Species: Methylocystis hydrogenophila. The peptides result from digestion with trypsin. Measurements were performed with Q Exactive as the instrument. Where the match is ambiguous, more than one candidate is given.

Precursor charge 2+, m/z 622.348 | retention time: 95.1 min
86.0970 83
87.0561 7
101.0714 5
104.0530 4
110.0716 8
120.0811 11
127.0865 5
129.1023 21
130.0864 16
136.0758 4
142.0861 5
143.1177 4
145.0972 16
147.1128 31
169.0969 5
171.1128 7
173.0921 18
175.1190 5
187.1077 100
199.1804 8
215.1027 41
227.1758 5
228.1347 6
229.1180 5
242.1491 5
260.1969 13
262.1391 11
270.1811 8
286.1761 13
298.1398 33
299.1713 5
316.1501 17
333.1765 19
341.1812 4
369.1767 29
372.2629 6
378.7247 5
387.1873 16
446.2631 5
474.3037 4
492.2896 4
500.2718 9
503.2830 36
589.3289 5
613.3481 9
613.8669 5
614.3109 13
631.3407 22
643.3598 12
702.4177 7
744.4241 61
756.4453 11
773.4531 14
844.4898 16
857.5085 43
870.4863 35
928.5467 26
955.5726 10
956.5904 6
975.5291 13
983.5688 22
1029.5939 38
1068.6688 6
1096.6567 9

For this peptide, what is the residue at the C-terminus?
K, that is, lysine.

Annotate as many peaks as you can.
{"86.0970": "Imm-L/I", "101.0714": "Imm-Q", "129.1023": "y1-H2O", "130.0864": "y1-NH3", "143.1177": "GL-CO internal", "145.0972": "TA-CO internal", "147.1128": "y1", "171.1128": "GL internal", "173.0921": "TA internal", "187.1077": "a2", "199.1804": "LL-CO internal", "215.1027": "b2", "227.1758": "LL internal", "242.1491": "LQ internal", "262.1391": "y2", "286.1761": "TAL internal", "298.1398": "b3-H2O", "299.1713": "LQG internal", "316.1501": "b3", "333.1765": "y3", "369.1767": "b4-H2O", "387.1873": "b4", "446.2631": "y4", "500.2718": "b5", "503.2830": "y5", "614.3109": "y6-NH3", "631.3407": "y6", "744.4241": "y7", "857.5085": "y8", "928.5467": "y9", "1029.5939": "y10"}

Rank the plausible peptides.
DVTALLQGLADK
Posterior probability: 99%
Close rivals: none

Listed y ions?
y1, y2, y3, y4, y5, y6, y7, y8, y9 and y10.

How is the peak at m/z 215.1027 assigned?
The peak at m/z 215.1027 is b2: the first 2 residues (DV), charge 1+.